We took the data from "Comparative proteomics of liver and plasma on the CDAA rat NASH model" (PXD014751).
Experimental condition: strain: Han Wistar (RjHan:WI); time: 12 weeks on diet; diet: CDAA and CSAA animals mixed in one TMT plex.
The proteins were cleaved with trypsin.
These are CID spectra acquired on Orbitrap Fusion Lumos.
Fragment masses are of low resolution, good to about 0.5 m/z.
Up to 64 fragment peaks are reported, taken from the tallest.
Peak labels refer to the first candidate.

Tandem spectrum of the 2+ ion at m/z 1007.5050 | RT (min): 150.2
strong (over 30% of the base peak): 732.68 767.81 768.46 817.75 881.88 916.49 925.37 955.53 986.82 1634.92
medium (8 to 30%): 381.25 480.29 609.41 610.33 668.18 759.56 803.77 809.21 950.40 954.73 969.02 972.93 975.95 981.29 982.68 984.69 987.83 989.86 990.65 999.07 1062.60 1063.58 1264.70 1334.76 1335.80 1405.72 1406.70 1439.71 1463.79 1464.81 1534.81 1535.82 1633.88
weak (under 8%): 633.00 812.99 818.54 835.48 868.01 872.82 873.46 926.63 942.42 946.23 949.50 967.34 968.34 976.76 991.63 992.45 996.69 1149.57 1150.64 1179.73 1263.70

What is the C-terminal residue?
Phenylalanine, i.e. F.

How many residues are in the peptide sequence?
Peptide length = 16 residues.

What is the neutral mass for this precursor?
Multiplying (m/z − 1.00728) by 2 gives a neutral mass of 2012.995 Da.

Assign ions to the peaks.
| m/z | ion |
|---|---|
| 381.25 | y3 +QSF |
| 1179.73 | y11 |
| 1405.72 | y13 +PE |
| 609.41 | b3 +(tmt)-HLE |
| 835.48 | b5 +PE |
| 949.50 | b6 +N |
| 1062.60 | b7 +L |
| 1149.57 | b8 +S |
| 1263.70 | b9 +N |
| 1334.76 | b10 +A |
| 1463.79 | b11 +E |
| 732.68 | b11^2+ |
| 767.81 | b12^2+ +A |
| 1633.88 | b13 +V |
| 817.75 | b13^2+ |
| 881.88 | b14^2+ +Q |
| 925.37 | b15^2+ +S |
| 480.29 | y4 or b2 |
| 1534.81 | b12 or y14 |
| 610.33 | b3 iso1 |

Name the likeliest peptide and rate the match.
(tmt)-HLEPENLSNAEAVQSF
ID confidence: almost certain
Other candidates: nothing close

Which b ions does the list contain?
b3, b5, b6, b7, b8, b9, b10, b11, b12, b13, b14 and b15.

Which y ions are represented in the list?
y3, y11 and y13.